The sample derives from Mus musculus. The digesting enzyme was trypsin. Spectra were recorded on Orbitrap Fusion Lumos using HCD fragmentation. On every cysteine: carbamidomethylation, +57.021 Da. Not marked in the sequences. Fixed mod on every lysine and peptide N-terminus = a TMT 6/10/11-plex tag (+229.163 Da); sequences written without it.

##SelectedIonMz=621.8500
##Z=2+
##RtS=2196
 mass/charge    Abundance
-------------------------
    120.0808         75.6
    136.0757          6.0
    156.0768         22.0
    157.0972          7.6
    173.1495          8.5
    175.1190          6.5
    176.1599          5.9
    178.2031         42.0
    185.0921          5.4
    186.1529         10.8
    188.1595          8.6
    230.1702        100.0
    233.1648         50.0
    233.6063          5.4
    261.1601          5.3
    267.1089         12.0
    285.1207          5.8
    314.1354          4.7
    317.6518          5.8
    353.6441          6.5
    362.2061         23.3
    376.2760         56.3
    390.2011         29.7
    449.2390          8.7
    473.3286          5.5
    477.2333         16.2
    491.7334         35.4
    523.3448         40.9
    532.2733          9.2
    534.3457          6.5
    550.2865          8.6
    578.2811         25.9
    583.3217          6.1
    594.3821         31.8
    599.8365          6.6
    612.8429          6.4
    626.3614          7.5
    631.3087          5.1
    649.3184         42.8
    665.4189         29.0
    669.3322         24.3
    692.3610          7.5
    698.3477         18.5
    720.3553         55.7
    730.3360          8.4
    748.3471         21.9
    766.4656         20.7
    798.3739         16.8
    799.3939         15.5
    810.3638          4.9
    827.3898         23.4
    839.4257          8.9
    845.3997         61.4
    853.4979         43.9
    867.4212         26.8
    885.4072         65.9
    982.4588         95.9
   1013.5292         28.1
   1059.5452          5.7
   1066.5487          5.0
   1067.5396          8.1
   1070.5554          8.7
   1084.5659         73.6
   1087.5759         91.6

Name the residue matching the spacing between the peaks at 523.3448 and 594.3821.
Observed 71.0373, residue mass 71.0371, matched to alanine (A).

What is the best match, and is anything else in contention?
CSTAAFK
Certainty: 0.99

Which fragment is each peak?
immonium F	120.08
whole tag	230.17
a1	362.21
y1	376.28
b1	390.20
a2	449.24
b2	477.23
y2	523.34
a3	550.29
b3	578.28
y3	594.38
prec-H2O++	612.84
b4-H2O	631.31
b4	649.32
y4	665.42
a5	692.36
b5	720.36
y5	766.47
a6	839.43
y6	853.50
b6	867.42

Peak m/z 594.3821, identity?
You are looking at y3 at m/z 594.3821, which corresponds to the last 3 residues (AFK), charge 1+.